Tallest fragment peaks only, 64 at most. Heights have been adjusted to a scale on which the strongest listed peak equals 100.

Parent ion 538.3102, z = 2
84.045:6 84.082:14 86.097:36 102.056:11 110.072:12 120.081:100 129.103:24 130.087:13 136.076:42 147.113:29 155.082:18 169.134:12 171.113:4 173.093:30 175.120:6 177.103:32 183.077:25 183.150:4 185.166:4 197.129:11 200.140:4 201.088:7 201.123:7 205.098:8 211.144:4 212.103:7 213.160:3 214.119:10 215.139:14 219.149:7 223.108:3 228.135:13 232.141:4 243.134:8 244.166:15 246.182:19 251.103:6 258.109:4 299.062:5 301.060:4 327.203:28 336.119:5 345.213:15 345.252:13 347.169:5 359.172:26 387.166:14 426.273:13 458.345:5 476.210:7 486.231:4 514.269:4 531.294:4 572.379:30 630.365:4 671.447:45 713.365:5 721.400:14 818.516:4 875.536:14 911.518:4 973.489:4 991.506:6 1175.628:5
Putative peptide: EAGFVNIVVK 0.99
Mods: none | Elemental formula: C50H82N12O14 | Monoisotopic mass: 1074.6073 Da | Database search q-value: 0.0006 | Protein: S-adenosyl-L-methionine-dependent methyltransferase (SMACR_12882, A0A8S8ZDQ9) | Position in protein: 199-208 | Taxon: Sordaria macrospora
Ions assigned: immonium E-H2O at 84.045, immonium K-NH3 at 84.082, immonium L/I at 86.097, a1 at 102.056, immonium F at 120.081, y1-H2O at 129.103, y1-NH3 at 130.087, y1 at 147.113, a2 at 173.093, internal GF-CO at 177.103, b2-H2O at 183.077, internal IV-CO at 185.166, internal NI-CO at 200.140, b2 at 201.088, internal GF at 205.098, internal IV at 213.160, internal VN at 214.119, internal NI at 228.135, y2 at 246.182, b3 at 258.109, internal VNI at 327.203, y3 at 345.252, b4-H2O at 387.166, internal VNIV at 426.273, b5-H2O at 486.231, y5 at 572.379, y6 at 671.447, b7-H2O at 713.365, y7 at 818.516, y8 at 875.536

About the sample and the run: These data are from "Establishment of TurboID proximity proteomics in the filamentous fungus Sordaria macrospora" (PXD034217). Origin (species): Sordaria macrospora. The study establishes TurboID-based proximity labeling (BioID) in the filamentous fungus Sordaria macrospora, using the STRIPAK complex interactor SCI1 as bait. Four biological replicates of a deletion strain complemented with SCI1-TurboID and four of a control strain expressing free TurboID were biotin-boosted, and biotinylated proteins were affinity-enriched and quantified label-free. Proteolysis: trypsin. Mass spectrometer used: Q Exactive HF. Processing: isotope clusters collapsed and converted to charge 1; other peaks left as measured.